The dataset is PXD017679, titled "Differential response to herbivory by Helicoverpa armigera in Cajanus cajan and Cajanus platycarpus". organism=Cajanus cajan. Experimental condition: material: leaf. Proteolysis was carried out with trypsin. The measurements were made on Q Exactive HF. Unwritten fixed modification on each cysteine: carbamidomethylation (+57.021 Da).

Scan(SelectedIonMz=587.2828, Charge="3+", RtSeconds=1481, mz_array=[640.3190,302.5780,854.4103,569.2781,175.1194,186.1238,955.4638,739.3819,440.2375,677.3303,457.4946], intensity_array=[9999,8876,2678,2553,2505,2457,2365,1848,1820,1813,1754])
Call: VGKYDNQTDVAEQHR (0.99)
Mods: none; Matched intensity: 73%; Backbone bonds with an ion: 8 of 14; Neutral mass: 1758.827 Da; Order not fixed by the main ion series: V1-N6, Q13-H14
Ion assignments: 175.12 -> y1 +R, 440.24 -> y3 +QH, 569.28 -> y4 +E, 640.32 -> y5 +A, 739.38 -> y6 +V, 854.41 -> y7 +D, 955.46 -> y8 +T, 677.33 -> b6, 186.12 -> int GK